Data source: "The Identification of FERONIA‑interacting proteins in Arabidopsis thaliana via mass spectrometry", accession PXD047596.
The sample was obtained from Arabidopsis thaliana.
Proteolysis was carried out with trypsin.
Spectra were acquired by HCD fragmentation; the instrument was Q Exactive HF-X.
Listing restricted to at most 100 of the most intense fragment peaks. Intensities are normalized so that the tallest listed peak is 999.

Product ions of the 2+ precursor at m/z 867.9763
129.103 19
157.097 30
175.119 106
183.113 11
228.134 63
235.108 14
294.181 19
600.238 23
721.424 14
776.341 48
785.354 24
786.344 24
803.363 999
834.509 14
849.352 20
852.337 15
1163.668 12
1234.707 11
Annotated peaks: 294.181 y2 +FK, 721.424 y6, 834.509 y7 +I, 1163.668 y10 +TEV, 1234.707 y11 +A, 157.097 b2 +GV, 228.134 b3 +A, 129.103 a2
Potential peptides:
1) GVALC[+57.0215]ATEVITNLVFK [0.90]
Theoretical neutral mass: 1733.9386 Da
Share of listed intensity explained: 12%
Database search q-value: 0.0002